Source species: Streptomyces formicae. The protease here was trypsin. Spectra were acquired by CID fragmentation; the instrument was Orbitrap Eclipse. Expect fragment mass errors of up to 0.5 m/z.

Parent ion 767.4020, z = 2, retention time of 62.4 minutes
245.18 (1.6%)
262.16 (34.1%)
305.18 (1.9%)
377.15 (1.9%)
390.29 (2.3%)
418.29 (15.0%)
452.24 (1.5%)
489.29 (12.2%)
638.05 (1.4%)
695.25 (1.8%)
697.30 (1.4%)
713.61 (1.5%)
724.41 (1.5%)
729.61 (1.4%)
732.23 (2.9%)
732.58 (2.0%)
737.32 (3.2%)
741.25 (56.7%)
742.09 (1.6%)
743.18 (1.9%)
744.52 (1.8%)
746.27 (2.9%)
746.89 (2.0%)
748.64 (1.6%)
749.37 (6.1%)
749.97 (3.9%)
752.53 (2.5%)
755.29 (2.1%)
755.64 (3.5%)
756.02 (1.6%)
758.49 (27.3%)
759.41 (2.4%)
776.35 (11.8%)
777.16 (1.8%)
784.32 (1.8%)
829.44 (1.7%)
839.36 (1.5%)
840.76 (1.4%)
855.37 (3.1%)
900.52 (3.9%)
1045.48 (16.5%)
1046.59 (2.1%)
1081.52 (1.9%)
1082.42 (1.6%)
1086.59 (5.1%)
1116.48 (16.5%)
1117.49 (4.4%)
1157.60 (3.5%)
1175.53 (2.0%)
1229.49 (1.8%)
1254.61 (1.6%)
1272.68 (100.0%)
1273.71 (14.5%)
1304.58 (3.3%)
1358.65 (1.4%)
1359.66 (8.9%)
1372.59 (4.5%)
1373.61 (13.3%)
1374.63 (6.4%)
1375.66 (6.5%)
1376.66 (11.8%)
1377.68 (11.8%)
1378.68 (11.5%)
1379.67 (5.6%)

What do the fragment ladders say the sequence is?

The precursor ion (m/z 767.4020, charge 2+) has a neutral mass of 1532.789 Da.

We read the y series from the C-terminus, starting from water plus a proton (19.018):
y2 262.16: +243.14 = a gap that could be D + Q, or E + N, or G + W, or R + S
y3 377.15: +114.99 = D
y? 776.35: +399.20 = a gap that this step does not resolve
y? 1045.48: +269.13 = a gap that could be L/I + R
y? 1116.48: +71.00 = A
The gap from the last y ion to the whole peptide (MH+) is 417.32, which corresponds to L/I with the terminal +304.21

b ladder (N-terminus first), start = proton (1.007):
b1 418.29: +417.28 = L/I with the terminal +304.21
b2 489.29: +71.00 = A
b? 829.44: +340.15 = a gap that this step does not resolve
b? 900.52: +71.08 = A
b? 1086.59: +186.07 = W
b? 1157.60: +71.01 = A
b? 1272.68: +115.08 = D
b? 1359.66: +86.98 = S
Delta mass, final b ion to full peptide (MH+ minus water): 156.13 = R

b 829.44 plus y 776.35 differs from the neutral mass plus two protons by 70.99 = A

These singly charged ions give only part of the sequence: [+304.2071]-LA[gap 269.13]AAWADSR. L = Leu or Ile.

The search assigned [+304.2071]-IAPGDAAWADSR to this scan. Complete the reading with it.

269.13 Da is PGD, whose residues add up to 269.101.
The whole peptide comes to 1532.791 Da, against 1532.789 measured.

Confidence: 99%
Interpreted peaks:
  262.16 y2
  377.15 y3
  776.35 y7
  1045.48 y10
  1116.48 y11
  418.29 b1
  489.29 b2
  829.44 b6
  900.52 b7
  1086.59 b8
  1157.60 b9
  1272.68 b10
  1359.66 b11
  390.29 a1
  777.16 y7 M+1
  1046.59 y10 M+1
  1117.49 y11 M+1
  1273.71 b10 M+1